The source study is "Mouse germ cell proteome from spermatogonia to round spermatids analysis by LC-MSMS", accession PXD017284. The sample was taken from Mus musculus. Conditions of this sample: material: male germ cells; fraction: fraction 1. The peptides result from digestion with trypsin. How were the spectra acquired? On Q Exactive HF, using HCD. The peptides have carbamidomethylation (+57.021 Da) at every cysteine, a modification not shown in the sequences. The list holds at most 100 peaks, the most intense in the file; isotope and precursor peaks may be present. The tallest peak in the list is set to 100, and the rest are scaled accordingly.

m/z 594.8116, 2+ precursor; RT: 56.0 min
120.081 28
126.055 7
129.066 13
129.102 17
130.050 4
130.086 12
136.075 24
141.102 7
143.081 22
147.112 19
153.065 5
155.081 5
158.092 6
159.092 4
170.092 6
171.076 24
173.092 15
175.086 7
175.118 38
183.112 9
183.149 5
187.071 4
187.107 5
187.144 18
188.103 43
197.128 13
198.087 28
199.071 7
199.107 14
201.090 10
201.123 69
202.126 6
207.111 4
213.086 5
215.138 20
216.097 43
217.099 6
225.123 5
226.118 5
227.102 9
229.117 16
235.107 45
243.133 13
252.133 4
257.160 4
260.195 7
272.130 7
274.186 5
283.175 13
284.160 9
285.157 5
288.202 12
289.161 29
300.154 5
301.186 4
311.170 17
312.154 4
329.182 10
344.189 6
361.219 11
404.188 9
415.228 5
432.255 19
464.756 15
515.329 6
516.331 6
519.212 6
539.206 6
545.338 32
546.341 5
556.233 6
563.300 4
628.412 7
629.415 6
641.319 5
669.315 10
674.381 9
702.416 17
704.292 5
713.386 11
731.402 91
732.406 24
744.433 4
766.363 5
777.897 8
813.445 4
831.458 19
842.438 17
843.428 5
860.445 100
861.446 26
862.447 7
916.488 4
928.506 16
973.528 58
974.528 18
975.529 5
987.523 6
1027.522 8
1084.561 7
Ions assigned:
175.118: y1
274.186: y2
361.219: y3
432.255: y4
545.338: y5
674.381: y6
731.402: y7
860.445: y8
973.528: y9
216.097: b2
329.182: b3
158.092: y1-NH3
257.160: y2-NH3
344.189: y3-NH3
415.228: y4-NH3
713.386: y7-H2O
842.438: y8-H2O
198.087: b2-H2O
199.071: b2-NH3
311.170: b3-H2O
312.154: b3-NH3
188.103: a2
301.186: a3
187.071: internal EG
187.107: internal SV
187.144: internal TL-CO
197.128: internal TL-H2O
215.138: internal TL
225.123: internal LE-H2O
243.133: internal LE
300.154: internal LEG
217.099: b2 iso1
546.341: y5 iso1
732.406: y7 iso1
861.446: y8 iso1
862.447: y8 iso2
974.528: y9 iso1
975.529: y9 iso2
Likeliest peptide: NTLEGELASVR (0.99)
Modified residues: none; Formula: C49H85N15O19; Calculated monoisotopic mass: 1187.6146 Da; Precursor mass error: -5.0 ppm; Explained intensity: 52%; Cleavages seen: 9 of 10; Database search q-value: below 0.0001; Neutral mass: 1187.609 Da; Residues the ladder does not order: N1-T2